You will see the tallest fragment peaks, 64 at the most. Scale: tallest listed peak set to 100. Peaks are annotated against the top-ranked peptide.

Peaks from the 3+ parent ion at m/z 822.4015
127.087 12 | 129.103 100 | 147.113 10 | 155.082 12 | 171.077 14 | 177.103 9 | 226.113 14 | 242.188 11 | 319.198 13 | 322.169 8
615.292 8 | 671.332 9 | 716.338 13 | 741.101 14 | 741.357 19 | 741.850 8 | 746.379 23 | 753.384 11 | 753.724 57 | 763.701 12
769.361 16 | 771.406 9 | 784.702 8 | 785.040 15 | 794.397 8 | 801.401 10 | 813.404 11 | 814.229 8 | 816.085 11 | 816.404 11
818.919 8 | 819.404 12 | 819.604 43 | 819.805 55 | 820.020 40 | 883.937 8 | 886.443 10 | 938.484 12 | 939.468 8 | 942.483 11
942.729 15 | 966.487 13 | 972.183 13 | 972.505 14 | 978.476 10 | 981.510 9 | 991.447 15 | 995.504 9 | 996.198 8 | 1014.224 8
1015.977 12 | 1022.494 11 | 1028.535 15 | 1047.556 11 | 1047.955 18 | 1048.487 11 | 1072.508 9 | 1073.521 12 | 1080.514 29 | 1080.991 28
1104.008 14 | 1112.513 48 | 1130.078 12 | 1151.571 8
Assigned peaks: y1-H2O = 129.103, y19(2+) = 1112.513, y19-CH4SO(2+) = 1080.514, y20(3+)+i = 785.040, y17(2+) = 991.447, y19-NH3(2+) = 1104.008, y3 = 319.198, y9 = 1022.494, p-H2O(3+) = 816.404, b2 = 242.188, y1 = 147.113, y20(3+) = 784.702
Candidate peptides:
* IKELTERAEDEEEM(ox)NAELTAK (90%)
Molecular formula: C101H169N27O42S; Precursor mass error: +7.6 ppm; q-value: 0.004; Neutral mass: 2464.183 Da

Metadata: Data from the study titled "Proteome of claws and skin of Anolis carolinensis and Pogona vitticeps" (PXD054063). Organisms in this study: Anolis carolinensis and Pogona vitticeps. Experimental condition: material: back skin. Digest: trypsin. Instrument: Orbitrap Exploris 480 (fragmentation by HCD).